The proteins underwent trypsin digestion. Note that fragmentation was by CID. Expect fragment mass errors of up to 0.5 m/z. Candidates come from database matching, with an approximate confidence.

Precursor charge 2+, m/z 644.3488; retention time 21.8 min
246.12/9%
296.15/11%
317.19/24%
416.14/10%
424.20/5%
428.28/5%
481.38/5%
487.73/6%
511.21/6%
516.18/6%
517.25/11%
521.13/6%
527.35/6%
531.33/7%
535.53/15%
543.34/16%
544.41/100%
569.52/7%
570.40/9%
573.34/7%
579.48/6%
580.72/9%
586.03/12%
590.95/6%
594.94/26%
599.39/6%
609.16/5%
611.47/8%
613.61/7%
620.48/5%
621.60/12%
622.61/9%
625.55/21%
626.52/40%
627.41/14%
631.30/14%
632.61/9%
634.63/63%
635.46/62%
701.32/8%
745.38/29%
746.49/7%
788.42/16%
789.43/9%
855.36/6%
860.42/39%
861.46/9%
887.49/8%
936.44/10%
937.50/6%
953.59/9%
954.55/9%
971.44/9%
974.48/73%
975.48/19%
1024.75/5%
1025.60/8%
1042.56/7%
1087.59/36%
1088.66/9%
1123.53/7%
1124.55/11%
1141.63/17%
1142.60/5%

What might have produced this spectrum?
#1 VTLNDNNTVAVK 99%

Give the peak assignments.
246.12  y2
317.19  y3
416.14  y4
517.25  y5
631.30  y6
745.38  y7
860.42  y8
974.48  y9
487.73  y9 2+
1087.59  y10
544.41  y10 2+
594.94  y11 2+
428.28  b4
543.34  b5
971.44  b9
1042.56  b10
1141.63  b11
296.15  b3-H2O
855.36  b8-NH3
1123.53  b11-H2O
1124.55  b11-NH3
746.49  y7 iso1
861.46  y8 iso1
975.48  y9 iso1
1088.66  y10 iso1
1142.60  b11 iso1